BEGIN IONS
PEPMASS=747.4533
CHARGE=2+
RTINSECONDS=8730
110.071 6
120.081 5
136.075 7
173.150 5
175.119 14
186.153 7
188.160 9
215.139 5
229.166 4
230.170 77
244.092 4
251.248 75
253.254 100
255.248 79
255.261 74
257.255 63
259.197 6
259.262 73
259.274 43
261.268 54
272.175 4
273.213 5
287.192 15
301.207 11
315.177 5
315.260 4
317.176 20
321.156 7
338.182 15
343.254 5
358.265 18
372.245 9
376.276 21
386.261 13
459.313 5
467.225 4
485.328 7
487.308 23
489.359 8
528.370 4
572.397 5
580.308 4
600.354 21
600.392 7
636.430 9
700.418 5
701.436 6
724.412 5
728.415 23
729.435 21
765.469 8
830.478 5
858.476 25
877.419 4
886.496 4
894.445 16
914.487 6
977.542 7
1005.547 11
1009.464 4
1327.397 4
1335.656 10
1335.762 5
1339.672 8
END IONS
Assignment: (+229.16)-GVTLEEFIK(+229.16)
Reliability: confident
Lower-ranked matches: n/a
Formula: C64[13C]8H118N12[15N]2O19 | Calculated mass: 1492.8907 Da | Mass error: +0.9 ppm | Bonds covered: 8 of 8 | Residues the ladder does not order: none
Peak annotations:
imm F: 120.081
cleaved tag: 230.170
a1: 259.197
b1: 287.192
a2: 358.265
y1: 376.276
b2: 386.261
a3: 459.313
b3: 487.308
y2: 489.359
a4: 572.397
b4: 600.392
y3: 636.430
a5: 701.436
b5: 729.435
y4: 765.469
a6: 830.478
b6: 858.476
b7: 1005.547
Likely co-fragmented peptide: (+229.16)-AAIDQWLEYR/2 at m/z 747.40, with y1 175.119, y2 338.182, b2 372.245, y3 467.225, b3 485.328, y4 580.308, b4 600.354, b5 728.415, y6 894.445, b6 914.487

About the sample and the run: The sample under study is from Mytilus galloprovincialis. Sample details: material: oocytes; multiplexed conditions: seawater control, DMSO 1.5 M, ethylene glycol 1.5 M, each cryoprotectant with flash freezing or monitored slow freezing; fraction: 5. The peptides result from digestion with trypsin. Analysis was carried out on LTQ Orbitrap Elite.